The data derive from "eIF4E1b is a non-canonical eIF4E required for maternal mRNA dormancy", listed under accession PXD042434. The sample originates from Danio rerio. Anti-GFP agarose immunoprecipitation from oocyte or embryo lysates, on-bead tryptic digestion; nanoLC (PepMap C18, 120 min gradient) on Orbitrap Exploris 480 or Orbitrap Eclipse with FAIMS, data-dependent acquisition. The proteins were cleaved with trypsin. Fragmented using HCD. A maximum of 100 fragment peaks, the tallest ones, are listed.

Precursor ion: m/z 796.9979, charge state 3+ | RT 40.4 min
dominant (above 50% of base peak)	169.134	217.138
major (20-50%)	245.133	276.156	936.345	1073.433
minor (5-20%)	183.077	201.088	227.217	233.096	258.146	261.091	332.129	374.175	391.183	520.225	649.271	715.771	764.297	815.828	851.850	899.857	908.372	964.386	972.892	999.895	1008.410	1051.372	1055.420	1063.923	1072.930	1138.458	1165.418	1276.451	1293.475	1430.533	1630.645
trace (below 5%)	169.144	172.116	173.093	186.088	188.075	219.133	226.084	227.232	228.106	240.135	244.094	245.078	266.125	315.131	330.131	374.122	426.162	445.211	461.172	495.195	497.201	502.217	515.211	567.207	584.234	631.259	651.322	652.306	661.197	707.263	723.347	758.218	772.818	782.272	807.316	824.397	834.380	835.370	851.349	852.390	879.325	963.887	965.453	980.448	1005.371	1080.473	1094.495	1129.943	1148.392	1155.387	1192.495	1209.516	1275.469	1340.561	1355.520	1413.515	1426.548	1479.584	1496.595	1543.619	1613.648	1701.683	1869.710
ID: IMEAENASLHQNN(+0.98)GDDEEDEK (confidence 99%)
Chemical formula: C94H145N27O44S
Calculated mass: 2387.9659 Da
Precursor mass error: +2.5 ppm
Matched intensity: 74%
Bonds covered: 19 of 20
Neutral mass: 2387.972 Da
Residues whose order the peaks leave open: E20-K21
Peak annotations:
173.09 → int. EA-CO
183.08 → int. EA-H2O
186.09 → int. NA
201.09 → int. EA
217.14 → a2
226.08 → int. EN-H2O
233.10 → int. ME-CO
244.09 → int. EN
245.08 → int. DE
245.13 → b2
258.15 → y2-H2O
261.09 → int. ME
266.13 → int. HQ
276.16 → y2
315.13 → int. AEN
330.13 → int. EAE
332.13 → int. MEA
374.12 → int. DEE
374.18 → b3
391.18 → y3
445.21 → b4
461.17 → int. MEAE
495.20 → int. HQNN(+0.98)
502.22 → y4-H2O
520.23 → y4
631.26 → y5-H2O
649.27 → y5
707.26 → y12-NH3^2+
715.77 → y12^2+
764.30 → y6
807.32 → y14-NH3^2+
815.83 → y14^2+
851.35 → y15^2+
851.85 → y15^2+ M+1
879.33 → y7
899.86 → y16-NH3^2+
908.37 → y16^2+
936.35 → y8
963.89 → y17-H2O^2+
964.39 → y17-NH3^2+
972.89 → y17^2+
1008.41 → y18^2+
1051.37 → y9
1063.92 → y19-H2O^2+
1072.93 → y19^2+
1073.43 → y19^2+ M+1
1129.94 → y20-NH3^2+
1138.46 → y20^2+
1148.39 → y10-NH3
1165.42 → y10
1275.47 → y11-H2O
1276.45 → y11-NH3
1293.48 → y11
1413.52 → y12-NH3
1430.53 → y12
1543.62 → y13
1630.65 → y14
1701.68 → y15